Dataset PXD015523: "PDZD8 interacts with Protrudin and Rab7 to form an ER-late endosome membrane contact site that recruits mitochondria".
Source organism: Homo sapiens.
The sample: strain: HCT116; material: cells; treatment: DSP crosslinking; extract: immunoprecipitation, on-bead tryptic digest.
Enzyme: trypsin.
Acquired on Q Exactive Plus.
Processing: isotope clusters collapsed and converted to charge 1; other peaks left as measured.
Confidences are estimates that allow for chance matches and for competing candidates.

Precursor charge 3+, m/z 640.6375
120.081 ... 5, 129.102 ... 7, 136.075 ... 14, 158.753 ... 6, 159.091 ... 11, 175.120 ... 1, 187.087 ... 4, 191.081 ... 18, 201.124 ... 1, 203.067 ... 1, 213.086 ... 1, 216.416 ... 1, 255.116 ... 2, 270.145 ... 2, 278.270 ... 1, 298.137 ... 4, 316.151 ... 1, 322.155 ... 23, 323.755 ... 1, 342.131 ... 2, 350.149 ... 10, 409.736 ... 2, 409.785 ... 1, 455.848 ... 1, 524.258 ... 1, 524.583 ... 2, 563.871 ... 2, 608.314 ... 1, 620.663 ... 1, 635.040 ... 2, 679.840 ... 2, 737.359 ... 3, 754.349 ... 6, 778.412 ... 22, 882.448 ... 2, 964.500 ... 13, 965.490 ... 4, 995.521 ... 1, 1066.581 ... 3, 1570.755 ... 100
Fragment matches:
- y1 +R, 175.120
- y6, 754.349
- y7 +K, 882.448
- y8 +L, 995.521
- y9 +A, 1066.581
- y11^2 +EY, 679.840
- y12^2 +D, 737.359
- y13 +P, 1570.755
- y13^3, 524.258
- b2 +YW, 350.149
- a2, 322.155
- int. PD, 213.086
- int. PDE, 342.131
- Y immonium, 136.075
- W immonium, 159.091
Likeliest peptide: YWPDEYALKEYGVMR [very strong, 99%]
Monoisotopic mass: 1918.8924 Da | Intensity explained: 63% | Bond coverage: 8 of 14 | From protein: Tyrosine-protein phosphatase non-receptor type 11 (PTPN11, Q06124) | Location: 370-384 | Protein's organism: Homo sapiens | Residues the ladder does not order: Y1-W2, E5-Y6, E10-M14